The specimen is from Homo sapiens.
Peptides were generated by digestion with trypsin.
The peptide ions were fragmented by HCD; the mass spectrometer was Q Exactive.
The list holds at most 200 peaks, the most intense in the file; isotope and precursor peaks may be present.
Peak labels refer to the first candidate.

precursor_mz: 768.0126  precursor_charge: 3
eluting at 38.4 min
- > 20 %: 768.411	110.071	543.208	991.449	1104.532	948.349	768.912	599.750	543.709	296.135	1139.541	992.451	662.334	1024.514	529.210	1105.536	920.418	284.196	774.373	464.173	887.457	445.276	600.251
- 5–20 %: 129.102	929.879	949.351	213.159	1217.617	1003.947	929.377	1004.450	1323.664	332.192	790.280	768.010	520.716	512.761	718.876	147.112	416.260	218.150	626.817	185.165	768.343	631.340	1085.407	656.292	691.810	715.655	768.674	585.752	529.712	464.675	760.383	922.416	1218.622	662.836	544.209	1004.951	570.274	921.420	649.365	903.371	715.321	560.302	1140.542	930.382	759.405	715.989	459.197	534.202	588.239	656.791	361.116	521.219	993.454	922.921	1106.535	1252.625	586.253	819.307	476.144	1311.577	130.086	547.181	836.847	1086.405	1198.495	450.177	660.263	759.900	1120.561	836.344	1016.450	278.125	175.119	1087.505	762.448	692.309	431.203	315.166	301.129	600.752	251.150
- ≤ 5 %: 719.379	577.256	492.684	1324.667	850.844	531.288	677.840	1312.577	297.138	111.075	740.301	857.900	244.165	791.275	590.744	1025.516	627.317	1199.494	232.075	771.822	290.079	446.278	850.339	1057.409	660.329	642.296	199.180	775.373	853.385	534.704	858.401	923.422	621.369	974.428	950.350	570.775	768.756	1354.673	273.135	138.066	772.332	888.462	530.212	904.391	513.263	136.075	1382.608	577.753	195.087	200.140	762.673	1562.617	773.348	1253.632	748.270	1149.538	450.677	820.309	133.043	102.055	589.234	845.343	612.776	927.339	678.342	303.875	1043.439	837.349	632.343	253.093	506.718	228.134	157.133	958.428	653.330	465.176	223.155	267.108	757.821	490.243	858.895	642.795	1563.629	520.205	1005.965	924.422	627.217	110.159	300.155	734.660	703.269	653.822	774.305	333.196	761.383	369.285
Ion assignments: y(1) +K = 147.112, y(2) +A = 218.150, y(3) +N = 332.192, y(4) +L = 445.276, y(5) +D = 560.302, y(6) +A = 631.340, y(7) +E = 760.383, y(8) +C(cam) = 920.418, y(9) +A = 991.449, y(10) +I = 1104.532, y(11) +L = 1217.617, y(12) +H = 1354.673, y(12)^2+ = 677.840, y(15)^2+ +C(cam)AE = 857.900, y(16)^2+ +E = 922.416, y(17)^2+ +Y = 1003.947, y(18)^3+ +H = 715.321, b(3) +TGH = 296.135, b(4) +Y = 459.197, b(5) +E = 588.239, b(6) +C(cam) = 748.270, b(7) +A = 819.307, b(8) +E = 948.349, b(9) +H = 1085.407, b(9)^2+ = 543.208, b(10) +L = 1198.495, b(10)^2+ = 599.750, b(11) +I = 1311.577, b(11)^2+ = 656.292, b(12) +A = 1382.608, b(12)^2+ = 691.810, b(13)^2+ +C(cam) = 771.822, b(14)^2+ +E = 836.344, b(16)^2+ +AD = 929.377, y(1)-H2O = 129.102, y(1)-NH3 = 130.086, y(2)-H2O = 200.140, y(3)-NH3 = 315.166, y(9)-NH3 = 974.428, y(10)-NH3 = 1087.505, b(3)-H2O = 278.125, b(9)-H2O^2+ = 534.202, b(10)-H2O^2+ = 590.744, a(4) = 431.203, a(9) = 1057.409, p^3+ = 768.010, internal-GH = 195.087, internal-HL-CO = 223.155, internal-LN = 228.134, internal-C(cam)A = 232.075, internal-HL = 251.150, internal-EH = 267.108, internal-HY-CO = 273.135, internal-EC(cam) = 290.079, internal-ADL = 300.155, internal-HY = 301.129, internal-EC(cam)A = 361.116, internal-C(cam)EAD = 476.144, Imm-E = 102.055, Imm-H = 110.071, Imm-C(cam) = 133.043, Imm-Y = 136.075, Imm-H isotope = 111.075, b(3) isotope = 297.138, y(3) isotope = 333.196, y(4) isotope = 446.278, b(9)-H2O^2+ isotope = 534.704, b(9)^2+ isotope = 543.709, b(9)^2+ 2nd isotope = 544.209, b(10)^2+ isotope = 600.251, b(10)^2+ 2nd isotope = 600.752, y(6) isotope = 632.343, b(11)^2+ isotope = 656.791, y(12)^2+ isotope = 678.342, b(12)^2+ isotope = 692.309, y(18)^3+ isotope = 715.655, y(18)^3+ 2nd isotope = 715.989, y(7) isotope = 761.383, p^3+ isotope = 768.343, p^3+ 2nd isotope = 768.674, b(7) isotope = 820.309, b(14)^2+ isotope = 836.847, b(14)^2+ 2nd isotope = 837.349, y(15)^2+ isotope = 858.401, y(15)^2+ 2nd isotope = 858.895, y(8) isotope = 921.420, y(16)^2+ isotope = 922.921, y(16)^2+ 2nd isotope = 923.422, b(16)^2+ isotope = 929.879, b(16)^2+ 2nd isotope = 930.382, b(8) isotope = 949.351, b(8) 2nd isotope = 950.350, y(9) isotope = 992.451, y(9) 2nd isotope = 993.454, y(17)^2+ isotope = 1004.450, y(17)^2+ 2nd isotope = 1004.951, b(9) isotope = 1086.405, y(10) isotope = 1105.536, y(10) 2nd isotope = 1106.535, b(10) isotope = 1199.494, y(11) isotope = 1218.622, b(11) isotope = 1312.577
Best hit: TGHYEC(cam)AEHLIAC(cam)EADLNAK
Chance of being right: 99%
PTMs: carbamidomethylation on C6 and carbamidomethylation on C13
Chemical formula: C96H148N28O34S2
Mass error: +0.2 ppm
Intensity explained: 59%
Bonds covered: 18 of 19
Organism: Homo sapiens
Order not fixed by the main ion series: T1-G2